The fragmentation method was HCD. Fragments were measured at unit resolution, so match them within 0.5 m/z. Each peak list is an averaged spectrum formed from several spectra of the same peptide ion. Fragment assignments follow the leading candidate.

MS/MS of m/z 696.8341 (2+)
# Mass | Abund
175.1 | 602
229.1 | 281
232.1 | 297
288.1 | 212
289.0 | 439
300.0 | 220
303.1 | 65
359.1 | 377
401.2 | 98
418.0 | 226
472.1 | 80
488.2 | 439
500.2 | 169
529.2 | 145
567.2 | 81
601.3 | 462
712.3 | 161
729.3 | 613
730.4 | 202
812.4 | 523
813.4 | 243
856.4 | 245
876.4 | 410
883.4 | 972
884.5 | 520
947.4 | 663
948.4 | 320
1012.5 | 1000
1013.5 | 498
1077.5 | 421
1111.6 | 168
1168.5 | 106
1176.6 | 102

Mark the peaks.
175.1 y1 +R, 288.1 y2 +L, 359.1 y3 +A, 488.2 y4 +E, 601.3 y5 +L, 729.3 y6 +Q, 876.4 y7 +M(ox), 947.4 y8 +A, 712.3 y6-NH3, 300.0 b3-NH3, 289.0 a3, 418.0 a4, 730.4 y6 M+1, 948.4 y8 M+1

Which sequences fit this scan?
1. C(cam)GVEAM(ox)QLEALR - 99%

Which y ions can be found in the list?
y1, y2, y3, y4, y5, y6, y7 and y8.

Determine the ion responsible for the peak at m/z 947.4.
What appears at m/z 947.4 is y8, namely the last 8 residues (AMQLEALR), charge 1+.